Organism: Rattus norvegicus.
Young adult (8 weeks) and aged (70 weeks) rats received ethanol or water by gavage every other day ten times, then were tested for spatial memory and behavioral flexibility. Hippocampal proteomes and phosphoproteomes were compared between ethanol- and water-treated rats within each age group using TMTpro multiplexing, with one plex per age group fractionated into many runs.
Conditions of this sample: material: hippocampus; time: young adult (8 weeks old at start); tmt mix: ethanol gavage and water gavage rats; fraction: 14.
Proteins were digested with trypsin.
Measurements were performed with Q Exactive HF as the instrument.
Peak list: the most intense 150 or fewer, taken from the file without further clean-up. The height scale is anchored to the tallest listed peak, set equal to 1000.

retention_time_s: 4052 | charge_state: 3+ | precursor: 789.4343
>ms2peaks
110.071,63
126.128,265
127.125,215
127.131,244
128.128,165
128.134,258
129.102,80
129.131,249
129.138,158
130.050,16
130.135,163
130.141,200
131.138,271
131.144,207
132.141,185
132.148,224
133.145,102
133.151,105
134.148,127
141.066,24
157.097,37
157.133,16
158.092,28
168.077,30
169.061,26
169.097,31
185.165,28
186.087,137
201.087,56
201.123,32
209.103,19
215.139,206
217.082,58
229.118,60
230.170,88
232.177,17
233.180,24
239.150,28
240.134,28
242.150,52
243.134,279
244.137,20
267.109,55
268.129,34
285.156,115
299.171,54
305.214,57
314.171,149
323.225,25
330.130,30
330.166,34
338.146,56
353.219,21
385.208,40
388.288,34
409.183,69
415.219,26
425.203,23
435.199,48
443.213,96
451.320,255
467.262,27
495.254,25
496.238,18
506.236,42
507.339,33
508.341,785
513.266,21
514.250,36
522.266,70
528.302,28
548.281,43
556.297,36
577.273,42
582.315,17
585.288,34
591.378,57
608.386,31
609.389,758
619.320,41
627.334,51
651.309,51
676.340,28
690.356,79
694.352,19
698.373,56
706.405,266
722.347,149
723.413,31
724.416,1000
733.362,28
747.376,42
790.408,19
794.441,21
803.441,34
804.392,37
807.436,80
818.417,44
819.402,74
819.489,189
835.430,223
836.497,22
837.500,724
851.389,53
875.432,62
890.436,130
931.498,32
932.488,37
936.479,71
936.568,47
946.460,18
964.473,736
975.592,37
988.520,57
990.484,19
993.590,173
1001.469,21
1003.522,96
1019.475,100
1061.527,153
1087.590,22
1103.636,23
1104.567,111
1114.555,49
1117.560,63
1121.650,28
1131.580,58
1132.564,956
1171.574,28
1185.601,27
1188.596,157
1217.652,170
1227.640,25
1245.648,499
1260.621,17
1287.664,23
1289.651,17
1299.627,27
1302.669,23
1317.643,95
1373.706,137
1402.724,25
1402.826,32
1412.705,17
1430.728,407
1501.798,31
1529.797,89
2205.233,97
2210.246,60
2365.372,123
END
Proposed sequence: LEAELAAHEPAIQGVLDTGK(tmtpro) [confident]
Monoisotopic mass: 2365.2814 Da
Bonds covered: 18 of 19
Annotated peaks: 110.071 imm(H); 126.128 reporter ion; 127.125 reporter ion; 127.131 reporter ion; 128.128 reporter ion; 128.134 reporter ion; 129.102 internal GV-CO; 129.131 reporter ion; 129.138 reporter ion; 130.135 reporter ion; 130.141 reporter ion; 131.138 reporter ion; 131.144 reporter ion; 132.141 reporter ion; 132.148 reporter ion; 133.145 reporter ion; 133.151 reporter ion; 134.148 reporter ion; 157.097 internal GV; 158.092 internal QG-CO; 169.097 internal PA; 186.087 internal QG; 201.087 internal EA; 201.123 internal LD-CO; 209.103 internal AH; 215.139 a2; 217.082 internal DT; 229.118 internal LD; 242.150 internal IQ; 243.134 b2; 244.137 b2 isotope; 267.109 internal HE; 285.156 internal QGV; 299.171 internal IQG; 305.214 cleaved tag; 314.171 b3; 330.130 internal EAE; 330.166 internal LDT; 338.146 internal AHE; 385.208 internal AELA; 409.183 internal AAHE; 415.219 a4; 425.203 b4-H2O; 435.199 internal AHEP; 443.213 b4; 451.320 y1; 467.262 internal PAIQG; 508.341 y2; 522.266 b10-H2O++; 528.302 a5; 556.297 b5; 591.378 y3-H2O; 609.389 y3; 627.334 b6; 698.373 b7; 706.405 y4-H2O; 724.416 y4; 807.436 a8; 819.489 y5-H2O; 835.430 b8; 837.500 y5; 936.479 a9; 936.568 y6; 946.460 b9-H2O; 964.473 b9; 993.590 y7; 1061.527 b10; 1103.636 y8-H2O; 1104.567 a11; 1114.555 b11-H2O; 1121.650 y8; 1132.564 b11; 1217.652 a12; 1227.640 b12-H2O; 1245.648 b12; 1373.706 b13; 1402.724 a14; 1402.826 y11; 1412.705 b14-H2O; 1430.728 b14; 1501.798 a15; 1529.797 b15